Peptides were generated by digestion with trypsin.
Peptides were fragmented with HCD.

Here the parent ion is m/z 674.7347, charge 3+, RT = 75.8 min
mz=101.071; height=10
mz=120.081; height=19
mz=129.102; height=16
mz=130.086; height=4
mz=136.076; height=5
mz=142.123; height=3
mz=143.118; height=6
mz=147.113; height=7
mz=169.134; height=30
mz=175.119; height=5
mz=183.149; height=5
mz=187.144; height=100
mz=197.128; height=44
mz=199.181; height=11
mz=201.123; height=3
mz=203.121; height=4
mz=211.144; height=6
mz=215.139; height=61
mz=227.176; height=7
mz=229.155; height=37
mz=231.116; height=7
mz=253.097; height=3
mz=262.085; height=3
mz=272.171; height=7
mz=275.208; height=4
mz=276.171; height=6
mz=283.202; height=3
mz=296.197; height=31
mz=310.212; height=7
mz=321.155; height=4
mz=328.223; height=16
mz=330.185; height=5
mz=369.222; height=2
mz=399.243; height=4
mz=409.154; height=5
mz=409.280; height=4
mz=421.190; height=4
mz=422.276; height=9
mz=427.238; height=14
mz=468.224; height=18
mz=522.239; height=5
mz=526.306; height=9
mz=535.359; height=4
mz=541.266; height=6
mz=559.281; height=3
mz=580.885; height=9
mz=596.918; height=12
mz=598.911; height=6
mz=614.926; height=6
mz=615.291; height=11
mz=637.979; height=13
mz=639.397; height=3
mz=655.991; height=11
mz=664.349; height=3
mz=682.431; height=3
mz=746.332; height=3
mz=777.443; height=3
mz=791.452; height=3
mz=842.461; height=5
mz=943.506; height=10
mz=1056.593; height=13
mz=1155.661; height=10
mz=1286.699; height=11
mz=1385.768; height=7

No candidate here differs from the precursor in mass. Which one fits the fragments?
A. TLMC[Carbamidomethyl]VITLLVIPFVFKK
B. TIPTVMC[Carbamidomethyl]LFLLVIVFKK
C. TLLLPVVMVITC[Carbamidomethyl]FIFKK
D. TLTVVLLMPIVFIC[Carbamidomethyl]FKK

C, that is, TLLLPVVMVITC[Carbamidomethyl]FIFKK. Matched b and y ions stand at 4 for A, 4 for B, 14 for C and 5 for D.

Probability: 0.99
Fragment assignments:
| m/z | ion |
|---|---|
| 147.11 | y1 |
| 275.21 | y2 |
| 422.28 | y3 |
| 535.36 | y4 |
| 682.43 | y5 |
| 842.46 | y6 |
| 943.51 | y7 |
| 1056.59 | y8 |
| 1155.66 | y9 |
| 1286.70 | y10 |
| 1385.77 | y11 |
| 791.45 | y13^2 |
| 215.14 | b2 |
| 328.22 | b3 |
| 129.10 | y1-18 |
| 130.09 | y1-17 |
| 197.13 | b2-18 |
| 310.21 | b3-18 |
| 187.14 | a2 |
| 183.15 | LP-28 internal |
| 199.18 | LL-28 internal |
| 203.12 | VM-28 internal |
| 211.14 | LP internal |
| 227.18 | LL internal |
| 231.12 | VM internal |
| 262.09 | TC[Carbamidomethyl] internal |
| 276.17 | FK internal |
| 296.20 | PVV internal |
| 330.19 | VVM internal |
| 409.15 | TC[Carbamidomethyl]F internal |
| 409.28 | LPVV internal |
| 421.19 | C[Carbamidomethyl]FI internal |
| 427.24 | PVVM internal |
| 522.24 | ITC[Carbamidomethyl]F internal |
| 526.31 | PVVMV internal |
| 120.08 | F immonium |